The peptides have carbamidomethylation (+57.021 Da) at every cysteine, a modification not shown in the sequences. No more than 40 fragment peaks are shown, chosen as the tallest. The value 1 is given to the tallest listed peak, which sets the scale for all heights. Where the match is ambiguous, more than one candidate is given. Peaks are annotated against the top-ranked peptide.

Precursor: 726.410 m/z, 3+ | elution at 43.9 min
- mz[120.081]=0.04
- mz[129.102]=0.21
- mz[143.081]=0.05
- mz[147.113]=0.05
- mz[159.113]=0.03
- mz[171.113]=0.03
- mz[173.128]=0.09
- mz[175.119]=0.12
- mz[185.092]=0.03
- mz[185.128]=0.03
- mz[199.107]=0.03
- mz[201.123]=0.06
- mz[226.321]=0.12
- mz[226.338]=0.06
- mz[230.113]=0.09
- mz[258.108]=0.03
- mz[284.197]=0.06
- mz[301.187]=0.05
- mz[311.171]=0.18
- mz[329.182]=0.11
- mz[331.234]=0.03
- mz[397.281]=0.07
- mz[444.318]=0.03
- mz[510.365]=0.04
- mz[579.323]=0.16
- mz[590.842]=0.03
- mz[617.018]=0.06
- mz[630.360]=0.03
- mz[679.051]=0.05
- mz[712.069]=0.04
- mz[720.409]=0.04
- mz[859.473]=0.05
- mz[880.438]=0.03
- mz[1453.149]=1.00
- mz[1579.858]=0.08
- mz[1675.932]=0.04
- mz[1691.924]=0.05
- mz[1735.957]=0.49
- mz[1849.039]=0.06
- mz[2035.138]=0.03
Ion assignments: y1 +R (175.119), y6 (630.360), y11²⁺ (590.842), y17 (1735.957), y18 +I (1849.039), y20 +SV (2035.138), y20³⁺ (679.051), b2 +AA (143.081), b3 +S (230.113), b4 +V (329.182), y17-H2O²⁺ (859.473), b4-H2O (311.171), a4 (301.187), prec-H2O³⁺ (720.409)
Proposed sequence: AASVIPGSASRPTPVRPSLSAR
Reliability: 0.90
Modifications: none | Molecular formula: C93H161N31O29 | Backbone bonds with an ion: 7 of 21 | Protein match: Calcium/calmodulin-dependent protein kinase kinase 1 (Camkk1, P97756) | Position in protein: 50-71 | Organism: Rattus norvegicus | Precursor neutral mass: 2176.208 Da | Stretches of unproven order: P6-R11, P12-R16, P17-A21

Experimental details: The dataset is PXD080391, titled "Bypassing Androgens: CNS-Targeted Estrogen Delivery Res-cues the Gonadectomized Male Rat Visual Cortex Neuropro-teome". Taxonomy: Rattus norvegicus. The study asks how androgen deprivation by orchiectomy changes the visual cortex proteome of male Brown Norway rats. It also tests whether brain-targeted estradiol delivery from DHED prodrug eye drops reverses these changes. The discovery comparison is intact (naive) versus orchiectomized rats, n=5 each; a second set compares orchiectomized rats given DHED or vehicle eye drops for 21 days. The sample: strain: Brown Norway; material: visual cortex. The sample was digested using trypsin. Instrument: Orbitrap Exploris 480.